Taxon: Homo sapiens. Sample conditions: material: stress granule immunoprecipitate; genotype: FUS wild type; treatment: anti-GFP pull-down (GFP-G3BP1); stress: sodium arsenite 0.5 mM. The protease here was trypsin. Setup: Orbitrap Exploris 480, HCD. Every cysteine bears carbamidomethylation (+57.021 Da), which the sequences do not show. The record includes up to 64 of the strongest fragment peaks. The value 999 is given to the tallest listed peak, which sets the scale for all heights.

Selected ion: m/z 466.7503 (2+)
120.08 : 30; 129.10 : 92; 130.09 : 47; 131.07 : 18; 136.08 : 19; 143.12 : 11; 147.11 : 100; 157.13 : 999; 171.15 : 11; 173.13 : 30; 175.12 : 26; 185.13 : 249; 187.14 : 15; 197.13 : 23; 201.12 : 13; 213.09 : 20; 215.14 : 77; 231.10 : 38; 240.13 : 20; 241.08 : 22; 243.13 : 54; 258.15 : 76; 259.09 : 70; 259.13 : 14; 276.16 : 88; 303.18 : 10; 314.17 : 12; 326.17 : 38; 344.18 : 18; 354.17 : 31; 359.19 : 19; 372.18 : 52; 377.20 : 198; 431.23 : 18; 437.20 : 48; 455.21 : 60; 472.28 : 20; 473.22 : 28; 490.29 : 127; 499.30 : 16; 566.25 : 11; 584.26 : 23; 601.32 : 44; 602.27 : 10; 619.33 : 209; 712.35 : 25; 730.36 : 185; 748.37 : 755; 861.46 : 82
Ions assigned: y1-H2O 129.10, y1-NH3 130.09, y1 147.11, a2 157.13, b2 185.13, internal LT-CO 187.14, internal LT-H2O 197.13, internal TE-H2O 213.09, internal LT 215.14, internal TE 231.10, internal EE-H2O 241.08, internal LE 243.13, y2-H2O 258.15, internal EE 259.09, y2-NH3 259.13, y2 276.16, b3 314.17, internal ELT-H2O 326.17, internal ELT 344.18, internal LEE-H2O 354.17, y3-H2O 359.19, internal LEE 372.18, y3 377.20, y7²⁺ 431.23, y4-H2O 472.28, internal EELT 473.22, y4 490.29, y5-H2O 601.32, y5 619.33, y6-H2O 730.36, y6 748.37, y7 861.46
Peptide candidates:
#1 ALEELTEK | 99%
Modified residues: none | Monoisotopic mass: 931.4862 Da | Protein match: Centrosomal protein of 128 kDa (CEP128, Q6ZU80) | Protein positions: 199-206 | Protein's organism: Homo sapiens | Measured neutral mass: 931.486 Da | Order taken from the database: none